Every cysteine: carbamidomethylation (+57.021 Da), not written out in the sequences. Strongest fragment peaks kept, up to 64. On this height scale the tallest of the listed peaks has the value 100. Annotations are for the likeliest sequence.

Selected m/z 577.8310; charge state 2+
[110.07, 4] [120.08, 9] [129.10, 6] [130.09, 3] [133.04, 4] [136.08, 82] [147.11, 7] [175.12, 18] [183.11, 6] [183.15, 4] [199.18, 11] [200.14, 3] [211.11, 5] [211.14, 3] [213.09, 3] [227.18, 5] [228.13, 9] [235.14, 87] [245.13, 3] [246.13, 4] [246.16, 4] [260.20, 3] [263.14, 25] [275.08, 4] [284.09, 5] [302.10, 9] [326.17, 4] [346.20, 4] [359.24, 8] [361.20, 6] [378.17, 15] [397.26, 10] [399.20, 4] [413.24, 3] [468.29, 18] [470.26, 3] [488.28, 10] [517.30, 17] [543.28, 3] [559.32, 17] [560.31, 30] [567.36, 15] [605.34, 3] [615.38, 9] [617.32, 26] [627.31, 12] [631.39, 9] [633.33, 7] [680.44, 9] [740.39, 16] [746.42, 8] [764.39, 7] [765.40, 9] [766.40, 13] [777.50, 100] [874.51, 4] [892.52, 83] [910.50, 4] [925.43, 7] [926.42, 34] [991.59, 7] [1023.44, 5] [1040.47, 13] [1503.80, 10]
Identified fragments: 147.11 is y1, 260.20 is y2, 397.26 is y3, 468.29 is y4, 567.36 is y5, 680.44 is y6, 777.50 is y7, 892.52 is y8, 991.59 is y9, 263.14 is b2, 378.17 is b3, 129.10 is y1-H2O, 130.09 is y1-NH3, 874.51 is y8-H2O, 245.13 is b2-H2O, 740.39 is b7-H2O, 235.14 is a2, 183.15 is PL-CO internal, 211.14 is PL internal, 213.09 is DP internal, 326.17 is DPL internal, 631.39 is PLVAHL internal, 110.07 is imm H, 136.08 is imm Y
Matches:
1. YVDPLVAHLK: 0.99
Modifications: none | Formula: C55H87N13O14 | Calculated monoisotopic mass: 1153.6495 Da | Precursor error: -1.8 ppm | Intensity explained: 59% | Precursor neutral mass: 1153.647 Da | Order not fixed by the main ion series: none

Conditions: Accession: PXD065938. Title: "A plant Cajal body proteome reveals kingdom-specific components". The sample derives from Nicotiana benthamiana. Conditions of this sample: material: leaf nuclear fractions and isolated Cajal bodies; extract: fluorescence-activated sorted nuclei and particles, crosslink reversed; method: label-free, Orbitrap Exploris 480, top20 HCD; pooled peak list. Proteolysis: trypsin. Fragment m/z values are singly charged equivalents where a charge could be assigned, and as recorded otherwise.